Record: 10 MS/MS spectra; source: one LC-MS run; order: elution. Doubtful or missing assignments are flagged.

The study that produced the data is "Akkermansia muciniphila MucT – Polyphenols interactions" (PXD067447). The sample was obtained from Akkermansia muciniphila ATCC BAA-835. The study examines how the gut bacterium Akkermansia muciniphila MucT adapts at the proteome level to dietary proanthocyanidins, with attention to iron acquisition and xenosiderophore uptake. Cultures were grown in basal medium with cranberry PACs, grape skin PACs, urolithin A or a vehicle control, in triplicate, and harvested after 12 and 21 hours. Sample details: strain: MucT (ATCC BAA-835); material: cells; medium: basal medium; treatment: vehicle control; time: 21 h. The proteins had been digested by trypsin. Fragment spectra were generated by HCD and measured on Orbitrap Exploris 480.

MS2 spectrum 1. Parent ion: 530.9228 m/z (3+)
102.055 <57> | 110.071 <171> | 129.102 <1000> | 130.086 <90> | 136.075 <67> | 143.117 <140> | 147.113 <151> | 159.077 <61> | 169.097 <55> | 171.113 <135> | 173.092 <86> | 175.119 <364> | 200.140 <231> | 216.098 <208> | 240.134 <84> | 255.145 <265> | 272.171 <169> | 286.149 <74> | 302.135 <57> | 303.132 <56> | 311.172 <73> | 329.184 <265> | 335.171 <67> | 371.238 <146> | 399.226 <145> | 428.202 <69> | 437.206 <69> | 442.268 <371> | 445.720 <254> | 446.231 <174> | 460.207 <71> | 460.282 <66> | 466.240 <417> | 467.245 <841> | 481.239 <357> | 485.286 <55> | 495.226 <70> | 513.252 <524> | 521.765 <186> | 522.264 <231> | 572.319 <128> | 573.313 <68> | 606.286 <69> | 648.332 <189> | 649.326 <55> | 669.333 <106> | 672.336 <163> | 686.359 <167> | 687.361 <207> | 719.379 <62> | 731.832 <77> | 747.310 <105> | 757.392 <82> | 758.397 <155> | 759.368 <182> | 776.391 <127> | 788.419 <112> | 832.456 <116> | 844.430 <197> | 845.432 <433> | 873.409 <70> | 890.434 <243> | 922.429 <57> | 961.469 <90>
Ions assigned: 102.055 = immonium E | 110.071 = immonium H | 136.075 = immonium Y | 175.119 = y1 | 200.140 = b2 | 335.171 = b7++ | 669.333 = b7 | 672.336 = y6 | 731.832 = y14++ | 759.368 = y7 | 922.429 = y8
Assignment: KAASSSHYSPEPSSR
Confidence: 90%
Mods: none
Molecular formula: C66H103N21O25
Protein: Rhomboid family protein (Amuc_0787, B2UQ86)

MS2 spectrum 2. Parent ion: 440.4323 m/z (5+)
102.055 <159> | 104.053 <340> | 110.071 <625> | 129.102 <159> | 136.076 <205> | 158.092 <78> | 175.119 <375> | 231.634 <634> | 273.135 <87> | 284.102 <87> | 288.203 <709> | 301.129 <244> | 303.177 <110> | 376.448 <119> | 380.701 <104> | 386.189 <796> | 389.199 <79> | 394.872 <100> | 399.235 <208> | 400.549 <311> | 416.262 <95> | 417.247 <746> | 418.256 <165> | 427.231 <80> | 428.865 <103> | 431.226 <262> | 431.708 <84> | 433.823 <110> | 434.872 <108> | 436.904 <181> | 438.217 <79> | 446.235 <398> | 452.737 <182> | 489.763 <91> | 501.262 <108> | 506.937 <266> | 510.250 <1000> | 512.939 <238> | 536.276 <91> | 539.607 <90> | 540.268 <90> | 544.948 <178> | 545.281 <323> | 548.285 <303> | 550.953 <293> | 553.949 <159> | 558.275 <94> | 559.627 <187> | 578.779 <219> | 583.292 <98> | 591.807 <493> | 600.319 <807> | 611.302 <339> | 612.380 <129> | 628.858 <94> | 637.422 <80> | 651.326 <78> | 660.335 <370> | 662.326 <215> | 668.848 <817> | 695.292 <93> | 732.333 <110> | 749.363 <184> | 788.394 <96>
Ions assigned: 102.055 = immonium E | 104.053 = immonium M | 110.071 = immonium H | 158.092 = y1-NH3 | 175.119 = y1 | 288.203 = y2 | 389.199 = int(MTR) | 399.235 = y3-H2O | 400.549 = b10+++ | 417.247 = y3 | 446.235 = b11+++ | 512.939 = b13+++ | 548.285 = y4 | 550.953 = b14+++ | 591.807 = b10-NH3++ | 600.319 = b10++ | 660.335 = b11-NH3++ | 662.326 = y5 | 668.848 = b11++ | 732.333 = y6-NH3 | 749.363 = y6
Assignment: KRVSQMTRPDHISNMEIR
Confidence: 90%
Mods: none
Molecular formula: C90H156N32O28S2
Protein: ATPase AAA-2 domain protein (Amuc_0059, B2ULB6)

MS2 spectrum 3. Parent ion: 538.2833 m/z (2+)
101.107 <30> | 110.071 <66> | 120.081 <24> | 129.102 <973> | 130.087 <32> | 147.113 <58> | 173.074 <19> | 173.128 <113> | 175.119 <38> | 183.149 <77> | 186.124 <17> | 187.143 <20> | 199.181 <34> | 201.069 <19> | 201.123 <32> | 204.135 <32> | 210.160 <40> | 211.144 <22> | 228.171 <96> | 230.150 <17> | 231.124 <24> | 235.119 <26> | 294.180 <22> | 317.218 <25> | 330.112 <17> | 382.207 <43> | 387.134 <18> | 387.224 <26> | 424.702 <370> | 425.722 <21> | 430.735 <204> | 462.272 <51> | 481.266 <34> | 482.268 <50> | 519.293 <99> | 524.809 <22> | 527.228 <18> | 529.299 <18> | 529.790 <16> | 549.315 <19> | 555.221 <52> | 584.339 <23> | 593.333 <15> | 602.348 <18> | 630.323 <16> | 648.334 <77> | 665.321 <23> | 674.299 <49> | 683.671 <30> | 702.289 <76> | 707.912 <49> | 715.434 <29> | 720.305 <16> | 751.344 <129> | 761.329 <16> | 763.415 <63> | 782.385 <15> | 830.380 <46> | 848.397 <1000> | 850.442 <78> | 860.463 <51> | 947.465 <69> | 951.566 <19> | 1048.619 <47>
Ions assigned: 101.107 = a1 | 120.081 = immonium F | 129.102 = y1-H2O | 130.087 = y1-NH3 | 147.113 = y1 | 173.074 = int(PC-CO) | 201.069 = int(PC) | 210.160 = b2-H2O | 211.144 = b2-NH3 | 228.171 = b2 | 294.180 = y2 | 330.112 = int(PCE) | 387.134 = int(PCEG) | 424.702 = y8++ | 462.272 = y4 | 519.293 = y5 | 555.221 = int(PCEGPA) | 630.323 = y6-H2O | 648.334 = y6 | 751.344 = y7 | 782.385 = b8 | 830.380 = y8-H2O | 848.397 = y8 | 947.465 = y9
Assignment: KVPCEGPAFK
Confidence: 99%
Mods: none
Molecular formula: C49H78N12O13S
Protein: Sialate O-acetylesterase domain-containing protein (Amuc_0454, B2UNI0)
Looks chimeric with: TVTKHPHVLAVDLGK, 3+, precursor 538.98. Ions: 201.123 = b2 | 204.135 = y2 | 317.218 = y3 | 602.348 = y6 | 715.434 = y7 | 951.566 = y9 | 1048.619 = y10

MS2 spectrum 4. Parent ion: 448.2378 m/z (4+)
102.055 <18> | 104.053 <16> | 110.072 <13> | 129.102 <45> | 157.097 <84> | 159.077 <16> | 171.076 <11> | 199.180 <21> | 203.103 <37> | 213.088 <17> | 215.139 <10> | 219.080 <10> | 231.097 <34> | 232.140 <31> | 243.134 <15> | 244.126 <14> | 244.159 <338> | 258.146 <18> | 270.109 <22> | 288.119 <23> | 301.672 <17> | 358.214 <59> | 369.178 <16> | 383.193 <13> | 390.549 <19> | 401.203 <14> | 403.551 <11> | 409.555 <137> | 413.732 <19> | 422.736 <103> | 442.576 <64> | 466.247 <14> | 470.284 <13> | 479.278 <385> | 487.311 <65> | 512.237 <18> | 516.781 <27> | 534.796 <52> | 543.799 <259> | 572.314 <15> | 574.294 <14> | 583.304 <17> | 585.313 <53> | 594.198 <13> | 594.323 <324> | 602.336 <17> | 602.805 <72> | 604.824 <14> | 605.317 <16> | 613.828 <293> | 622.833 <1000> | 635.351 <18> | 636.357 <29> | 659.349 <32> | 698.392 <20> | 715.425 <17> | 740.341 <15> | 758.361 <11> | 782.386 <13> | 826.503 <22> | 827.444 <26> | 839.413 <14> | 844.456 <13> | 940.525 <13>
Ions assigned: 104.053 = immonium M | 199.180 = a2 | 232.140 = y2 | 516.781 = y9++ | 574.294 = y10++ | 602.805 = y11++ | 659.349 = y12++ | 782.386 = y14++
Assignment: ILDMIGDSSIRKNDGR
Confidence: 90%
Mods: none
Molecular formula: C73H128N24O26S
Protein: Uncharacterized protein (Amuc_1149, B2UR90)
Looks chimeric with: VGTELEIDVRGR, 3+, precursor 448.58. Ions: 157.097 = b2 | 258.146 = b3 | 487.311 = y4 | 602.336 = y5 | 715.425 = y6

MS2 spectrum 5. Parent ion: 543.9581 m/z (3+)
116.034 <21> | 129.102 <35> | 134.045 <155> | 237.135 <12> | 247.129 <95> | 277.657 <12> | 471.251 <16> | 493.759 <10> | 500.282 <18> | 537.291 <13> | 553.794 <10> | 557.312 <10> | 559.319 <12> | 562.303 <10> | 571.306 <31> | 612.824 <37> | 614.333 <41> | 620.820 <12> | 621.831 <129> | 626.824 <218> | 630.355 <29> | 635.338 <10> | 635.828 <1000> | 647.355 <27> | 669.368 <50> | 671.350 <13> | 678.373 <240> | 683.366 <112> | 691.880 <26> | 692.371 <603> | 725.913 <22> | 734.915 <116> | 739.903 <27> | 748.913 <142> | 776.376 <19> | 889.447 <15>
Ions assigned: 116.034 = y1-H2O | 134.045 = y1 | 247.129 = y2 | 471.251 = b10++ | 562.303 = b12-H2O++ | 571.306 = b12++ | 626.824 = b13-H2O++ | 635.828 = b13++ | 683.366 = b14-H2O++ | 692.371 = b14++ | 739.903 = b15-H2O++ | 748.913 = b15++
Assignment: EGGRTVGAGRISEILD
Confidence: 90%
Mods: none
Molecular formula: C67H116N22O25
Protein: Elongation factor Tu (tuf, B2UQY9)

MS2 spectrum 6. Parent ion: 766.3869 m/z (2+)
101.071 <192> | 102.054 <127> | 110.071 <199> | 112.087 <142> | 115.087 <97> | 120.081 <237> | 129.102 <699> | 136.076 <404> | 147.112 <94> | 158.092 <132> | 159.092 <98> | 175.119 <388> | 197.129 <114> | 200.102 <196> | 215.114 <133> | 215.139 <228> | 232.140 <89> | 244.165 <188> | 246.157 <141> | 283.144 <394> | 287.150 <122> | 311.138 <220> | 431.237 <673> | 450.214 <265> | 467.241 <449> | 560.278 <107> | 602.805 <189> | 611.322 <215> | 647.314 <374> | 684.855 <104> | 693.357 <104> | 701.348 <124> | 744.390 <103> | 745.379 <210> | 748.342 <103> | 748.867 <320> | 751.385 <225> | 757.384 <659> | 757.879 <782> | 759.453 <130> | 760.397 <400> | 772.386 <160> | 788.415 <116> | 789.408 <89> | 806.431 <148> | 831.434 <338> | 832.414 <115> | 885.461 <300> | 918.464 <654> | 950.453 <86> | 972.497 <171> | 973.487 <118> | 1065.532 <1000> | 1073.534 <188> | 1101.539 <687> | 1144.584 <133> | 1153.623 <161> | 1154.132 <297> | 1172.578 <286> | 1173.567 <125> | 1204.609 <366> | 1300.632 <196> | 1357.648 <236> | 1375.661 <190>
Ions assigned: 101.071 = immonium Q | 102.054 = immonium E | 112.087 = immonium R-NH3 | 120.081 = immonium F | 136.076 = immonium Y | 158.092 = y1-NH3 | 175.119 = y1 | 200.102 = int(AQ) | 215.114 = y2-NH3 | 232.140 = y2 | 283.144 = a2 | 311.138 = b2 | 431.237 = y4 | 450.214 = b3-NH3 | 467.241 = b3 | 560.278 = y5 | 602.805 = y11-NH3++ | 611.322 = y11++ | 647.314 = y6 | 684.855 = y12++ | 701.348 = b5 | 757.384 = p-H2O++ | 757.879 = p-NH3++ | 760.397 = y7 | 772.386 = b6 | 831.434 = y8 | 885.461 = b7 | 918.464 = y9 | 972.497 = b8 | 1065.532 = y10 | 1101.539 = b9 | 1144.584 = a10 | 1172.578 = b10 | 1204.609 = y11-NH3 | 1300.632 = b11 | 1357.648 = b12
Assignment: YFRFSALSEAQGR
Confidence: 99%
Mods: none
Molecular formula: C69H102N20O20
Protein: beta-galactosidase (Amuc_0824, B2UQC2)

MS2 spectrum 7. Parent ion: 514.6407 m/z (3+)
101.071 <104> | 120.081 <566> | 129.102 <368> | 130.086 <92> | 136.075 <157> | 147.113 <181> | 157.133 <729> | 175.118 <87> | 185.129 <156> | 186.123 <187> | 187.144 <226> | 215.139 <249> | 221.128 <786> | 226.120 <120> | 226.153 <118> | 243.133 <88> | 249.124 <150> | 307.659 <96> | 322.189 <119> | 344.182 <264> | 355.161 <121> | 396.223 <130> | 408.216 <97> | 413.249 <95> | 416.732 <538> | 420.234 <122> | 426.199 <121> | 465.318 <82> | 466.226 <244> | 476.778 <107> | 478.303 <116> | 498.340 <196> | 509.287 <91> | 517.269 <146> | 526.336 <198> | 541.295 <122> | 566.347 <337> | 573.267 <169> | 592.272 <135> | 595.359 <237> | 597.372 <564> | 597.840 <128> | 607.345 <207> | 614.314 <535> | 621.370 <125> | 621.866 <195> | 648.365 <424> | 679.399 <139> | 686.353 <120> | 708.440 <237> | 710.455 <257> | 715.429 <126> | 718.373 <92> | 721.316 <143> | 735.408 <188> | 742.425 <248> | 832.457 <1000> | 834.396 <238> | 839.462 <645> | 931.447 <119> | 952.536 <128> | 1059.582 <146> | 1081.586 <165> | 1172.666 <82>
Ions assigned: 101.071 = immonium Q | 120.081 = immonium F | 129.102 = y1-H2O | 130.086 = y1-NH3 | 147.113 = y1 | 157.133 = a2 | 185.129 = b2 | 355.161 = int(PQE) | 408.216 = y7-NH3++ | 413.249 = int(GKIN) | 416.732 = y7++ | 426.199 = int(PQEA) | 465.318 = b5-H2O | 478.303 = y4 | 573.267 = int(PQEAF) | 597.372 = b6 | 607.345 = y5 | 679.399 = y12++ | 686.353 = int(PQEAFI) | 710.455 = b7 | 718.373 = y6-NH3 | 735.408 = y6 | 832.457 = y7 | 1059.582 = y9 | 1172.666 = y10
Assignment: AIGKINIPQEAFIK
Confidence: 99%
Mods: none
Molecular formula: C72H120N18O19
Protein: Elongation factor 4 (lepA, B2UQX7)

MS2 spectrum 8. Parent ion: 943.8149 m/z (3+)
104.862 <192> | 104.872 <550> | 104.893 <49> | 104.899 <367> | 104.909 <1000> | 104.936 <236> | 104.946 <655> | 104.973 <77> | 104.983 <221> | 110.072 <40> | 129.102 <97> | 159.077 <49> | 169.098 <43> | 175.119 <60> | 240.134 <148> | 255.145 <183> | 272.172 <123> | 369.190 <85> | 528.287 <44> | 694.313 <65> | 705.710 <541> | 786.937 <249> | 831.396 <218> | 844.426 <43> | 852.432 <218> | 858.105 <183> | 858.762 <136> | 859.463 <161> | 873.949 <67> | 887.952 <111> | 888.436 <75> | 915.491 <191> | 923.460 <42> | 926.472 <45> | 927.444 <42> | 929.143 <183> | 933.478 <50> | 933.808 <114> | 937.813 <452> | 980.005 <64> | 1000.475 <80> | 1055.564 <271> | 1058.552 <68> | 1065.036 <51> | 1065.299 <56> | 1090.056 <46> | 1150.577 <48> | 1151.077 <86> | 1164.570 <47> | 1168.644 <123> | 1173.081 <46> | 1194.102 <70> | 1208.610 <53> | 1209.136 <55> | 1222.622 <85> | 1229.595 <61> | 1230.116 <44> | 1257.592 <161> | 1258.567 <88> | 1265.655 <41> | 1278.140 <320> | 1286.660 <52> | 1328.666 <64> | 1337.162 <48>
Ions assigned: 159.077 = b2 | 175.119 = y1 | 240.134 = b3-H2O | 255.145 = y2-NH3 | 272.172 = y2 | 369.190 = y3-NH3 | 528.287 = y9++ | 694.313 = b14-NH3++ | 786.937 = y13++ | 831.396 = b16++ | 858.105 = y23+++ | 887.952 = b17++ | 915.491 = y16++ | 937.813 = p-H2O+++ | 980.005 = y17++ | 1000.475 = b10 | 1055.564 = y9 | 1150.577 = y20-NH3++ | 1151.077 = y20-NH3++ isotope | 1164.570 = b22-NH3++ | 1168.644 = y10 | 1173.081 = b22++ | 1194.102 = y21-NH3++ | 1222.622 = b23++ | 1229.595 = y22-NH3++ | 1257.592 = b13 | 1278.140 = y23-NH3++ | 1286.660 = y23++
Assignment: ASVPASSDREGAEFTRLPVSWTVNPR
Confidence: 90%
Mods: none
Molecular formula: C123H193N37O40
Protein: Glycosyl hydrolase family 98 putative carbohydrate binding module (Amuc_1438, B2UKY7)

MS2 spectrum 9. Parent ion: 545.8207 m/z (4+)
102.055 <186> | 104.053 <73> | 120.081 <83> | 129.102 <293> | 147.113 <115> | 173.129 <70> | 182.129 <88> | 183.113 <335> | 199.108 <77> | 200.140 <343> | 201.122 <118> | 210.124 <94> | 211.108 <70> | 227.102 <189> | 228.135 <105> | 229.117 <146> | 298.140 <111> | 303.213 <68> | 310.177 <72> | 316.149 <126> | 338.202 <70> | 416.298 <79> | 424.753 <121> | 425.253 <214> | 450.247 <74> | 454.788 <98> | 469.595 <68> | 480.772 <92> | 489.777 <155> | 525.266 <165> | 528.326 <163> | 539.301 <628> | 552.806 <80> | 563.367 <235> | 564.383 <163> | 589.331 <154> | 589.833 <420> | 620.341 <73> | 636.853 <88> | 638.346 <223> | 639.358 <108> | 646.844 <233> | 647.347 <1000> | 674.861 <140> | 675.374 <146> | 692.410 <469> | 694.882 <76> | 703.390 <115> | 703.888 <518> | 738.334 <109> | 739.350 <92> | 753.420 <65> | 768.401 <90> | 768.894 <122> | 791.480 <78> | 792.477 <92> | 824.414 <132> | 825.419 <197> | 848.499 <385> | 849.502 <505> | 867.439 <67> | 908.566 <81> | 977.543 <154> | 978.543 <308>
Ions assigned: 120.081 = immonium F | 454.788 = y9++ | 528.326 = y5 | 636.853 = b12++ | 908.566 = y9
Assignment: NGKDAAFLDKLVPVALGKAPR
Confidence: 60%

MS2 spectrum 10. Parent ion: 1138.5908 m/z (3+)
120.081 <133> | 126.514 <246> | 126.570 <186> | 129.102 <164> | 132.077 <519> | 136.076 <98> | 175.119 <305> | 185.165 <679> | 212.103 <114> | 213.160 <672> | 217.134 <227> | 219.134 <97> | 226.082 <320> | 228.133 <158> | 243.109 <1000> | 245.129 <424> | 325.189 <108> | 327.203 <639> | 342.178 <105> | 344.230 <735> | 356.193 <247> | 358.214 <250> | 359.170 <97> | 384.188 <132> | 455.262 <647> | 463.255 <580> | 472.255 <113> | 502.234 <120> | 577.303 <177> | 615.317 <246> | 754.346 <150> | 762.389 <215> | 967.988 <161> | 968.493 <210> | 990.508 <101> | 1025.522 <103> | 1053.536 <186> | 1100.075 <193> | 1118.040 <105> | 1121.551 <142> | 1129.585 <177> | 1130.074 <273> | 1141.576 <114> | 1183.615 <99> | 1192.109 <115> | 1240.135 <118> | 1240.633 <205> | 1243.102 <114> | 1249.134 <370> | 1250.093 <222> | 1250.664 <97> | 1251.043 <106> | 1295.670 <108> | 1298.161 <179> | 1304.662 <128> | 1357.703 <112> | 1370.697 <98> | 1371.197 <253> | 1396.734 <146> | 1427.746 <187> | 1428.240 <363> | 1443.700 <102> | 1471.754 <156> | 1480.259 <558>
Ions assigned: 120.081 = immonium F | 136.076 = immonium Y | 185.165 = a2 | 213.160 = b2 | 219.134 = y2 | 327.203 = b3 | 356.193 = int(LNQ) | 358.214 = int(IFP) | 359.170 = int(NPF) | 455.262 = b4 | 463.255 = y4 | 472.255 = int(NPFI) | 502.234 = int(PATTM) | 577.303 = y5 | 615.317 = int(PATTMI) | 1129.585 = y10-H2O | 1480.259 = y27++
Assignment: VLNQPATTMIFPGHGPYTNVKNELLTNPFIS
Confidence: 60%